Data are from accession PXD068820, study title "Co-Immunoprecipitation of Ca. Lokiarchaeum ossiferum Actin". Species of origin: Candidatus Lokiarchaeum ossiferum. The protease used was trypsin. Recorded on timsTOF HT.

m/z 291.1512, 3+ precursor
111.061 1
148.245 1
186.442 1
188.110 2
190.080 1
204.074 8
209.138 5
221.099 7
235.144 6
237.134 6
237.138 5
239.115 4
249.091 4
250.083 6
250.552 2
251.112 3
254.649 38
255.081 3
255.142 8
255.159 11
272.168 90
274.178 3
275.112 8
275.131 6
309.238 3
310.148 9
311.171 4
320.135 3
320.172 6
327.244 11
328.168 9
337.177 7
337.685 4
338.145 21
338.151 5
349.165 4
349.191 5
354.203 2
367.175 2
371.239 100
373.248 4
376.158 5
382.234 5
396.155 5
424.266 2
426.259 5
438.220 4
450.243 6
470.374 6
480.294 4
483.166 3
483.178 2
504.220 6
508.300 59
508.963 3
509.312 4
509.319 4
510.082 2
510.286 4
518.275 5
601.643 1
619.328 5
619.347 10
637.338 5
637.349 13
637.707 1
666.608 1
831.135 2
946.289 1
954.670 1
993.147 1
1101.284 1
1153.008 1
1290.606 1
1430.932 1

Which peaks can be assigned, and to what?
272.168 [y2], 371.239 [y3], 508.300 [y4], 254.649 [y4++], 637.338 [y5], 251.112 [b4++], 349.165 [b6++], 255.142 [y2-NH3], 619.328 [y5-H2O], 209.138 [HV-CO internal], 237.134 [HV internal], 320.135 [AEH-H2O internal], 338.145 [AEH internal]

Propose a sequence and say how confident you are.
YAEHVPR
Assignment confidence: 99%
Other possibilities: none

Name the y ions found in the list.
y2, y3, y4 and y5.

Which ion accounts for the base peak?
The m/z 371.239 peak is y3, meaning the last 3 residues (VPR), charge 1+.

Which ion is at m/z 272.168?
The signal at m/z 272.168 is annotated y2: the last 2 residues (PR), charge 1+.